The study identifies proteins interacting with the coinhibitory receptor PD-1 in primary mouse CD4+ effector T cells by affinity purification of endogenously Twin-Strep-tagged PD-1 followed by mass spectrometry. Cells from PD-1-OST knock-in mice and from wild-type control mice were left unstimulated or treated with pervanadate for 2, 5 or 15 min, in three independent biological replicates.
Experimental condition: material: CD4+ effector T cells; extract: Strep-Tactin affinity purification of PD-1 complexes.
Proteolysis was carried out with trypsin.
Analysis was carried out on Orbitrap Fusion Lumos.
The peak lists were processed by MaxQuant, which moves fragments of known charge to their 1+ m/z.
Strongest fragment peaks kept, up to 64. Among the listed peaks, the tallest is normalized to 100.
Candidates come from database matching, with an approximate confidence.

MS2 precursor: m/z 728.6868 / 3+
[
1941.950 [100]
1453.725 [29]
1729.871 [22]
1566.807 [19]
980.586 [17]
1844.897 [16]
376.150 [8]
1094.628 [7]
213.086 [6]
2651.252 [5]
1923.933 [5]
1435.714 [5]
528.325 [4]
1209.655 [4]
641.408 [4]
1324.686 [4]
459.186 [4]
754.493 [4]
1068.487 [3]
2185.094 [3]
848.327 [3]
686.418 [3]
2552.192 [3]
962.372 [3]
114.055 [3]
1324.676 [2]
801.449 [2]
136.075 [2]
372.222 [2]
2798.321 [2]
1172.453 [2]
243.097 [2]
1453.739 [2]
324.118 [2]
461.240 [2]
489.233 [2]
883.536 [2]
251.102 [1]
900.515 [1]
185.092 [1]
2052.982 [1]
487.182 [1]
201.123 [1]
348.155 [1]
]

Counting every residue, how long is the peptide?
Residues: 18.

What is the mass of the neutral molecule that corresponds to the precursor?
With 1.00728 as the proton mass, (m/z − 1.00728) × 3 = 2183.039 Da.

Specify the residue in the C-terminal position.
Lysine (K)

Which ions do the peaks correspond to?
372.222,y3 +PQK
528.325,y4 +R
641.408,y5 +I
754.493,y6 +L
883.536,y7 +E
980.586,y8 +P
1094.628,y9 +N
1209.655,y10 +D
1324.686,y11 +D
1453.725,y12 +E
1566.807,y13 +I
1729.871,y14 +Y
1844.897,y15 +D
1941.950,y16 +P
114.055,b1 +(ac)-A
243.097,b2 +E
1435.714,y12-H2O
1923.933,y16-H2O
2052.982,y17-H2O
185.092,int(PD-CO)
213.086,int(PD)
376.150,int(PDY)
489.233,int(PDYI)
136.075,immonium Y

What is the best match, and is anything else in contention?
(ac)-AEPDYIEDDNPELIRPQK
Chance of being right: 0.99

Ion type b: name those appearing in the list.
b1 and b2.

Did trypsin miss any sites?
It has none.

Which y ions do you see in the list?
y3, y4, y5, y6, y7, y8, y9, y10, y11, y12, y13, y14, y15 and y16.

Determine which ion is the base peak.
m/z 1941.950 is labelled y16, which refers to the last 16 residues (PDYIEDDNPELIRPQK), charge 1+.